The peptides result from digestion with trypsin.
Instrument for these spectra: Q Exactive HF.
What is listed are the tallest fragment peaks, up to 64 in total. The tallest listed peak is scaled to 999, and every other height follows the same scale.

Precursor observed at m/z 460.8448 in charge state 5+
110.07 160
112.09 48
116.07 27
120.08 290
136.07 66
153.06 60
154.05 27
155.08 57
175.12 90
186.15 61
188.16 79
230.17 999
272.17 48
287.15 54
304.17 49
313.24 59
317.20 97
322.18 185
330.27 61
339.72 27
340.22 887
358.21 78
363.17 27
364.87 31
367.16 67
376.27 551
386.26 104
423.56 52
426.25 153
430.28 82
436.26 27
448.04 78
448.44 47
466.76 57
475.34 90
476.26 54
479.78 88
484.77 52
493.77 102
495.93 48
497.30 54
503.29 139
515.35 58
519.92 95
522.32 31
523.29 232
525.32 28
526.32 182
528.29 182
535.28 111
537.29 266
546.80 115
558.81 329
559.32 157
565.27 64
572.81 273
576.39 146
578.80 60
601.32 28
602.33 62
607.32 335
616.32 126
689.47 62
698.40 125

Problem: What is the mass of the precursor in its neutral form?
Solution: First m/z − 1.00728, then × 5: 2299.188 Da.

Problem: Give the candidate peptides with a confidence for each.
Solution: [TMT6plex]-SLERPSSSASM[Oxidation]AGDFRK[TMT6plex] (99%)

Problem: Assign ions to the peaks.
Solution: y1 at 376.27; y3++ at 340.22; y5++ at 426.25; y7++ at 535.28; y8++ at 578.80; b1 at 317.20; b2 at 430.28; b3 at 559.32; b4++ at 358.21; b7++ at 493.77; b8++ at 537.29; b9++ at 572.81; b10++ at 616.32; y2-NH3 at 515.35; y7-CH4SO++ at 503.29; y8-CH4SO++ at 546.80; b4-NH3 at 698.40; b7-H2O++ at 484.77; b8-H2O++ at 528.29; b10-H2O++ at 607.32; p-CH4SO^5 at 448.04; internal FR at 304.17; imm R-NH3 at 112.09; imm F at 120.08; tag ion at 230.17

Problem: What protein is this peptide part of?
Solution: Sorbin and SH3 domain-containing protein 2 (Sorbs2, Q3UTJ2, Mus musculus), residues 319 to 335 (not unique: other genes encoding it, 1).

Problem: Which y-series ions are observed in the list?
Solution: y1, y3, y5, y7 and y8.

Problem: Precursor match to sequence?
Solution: The calculated m/z equals 460.8472; accordingly, the error equals -5.2 ppm.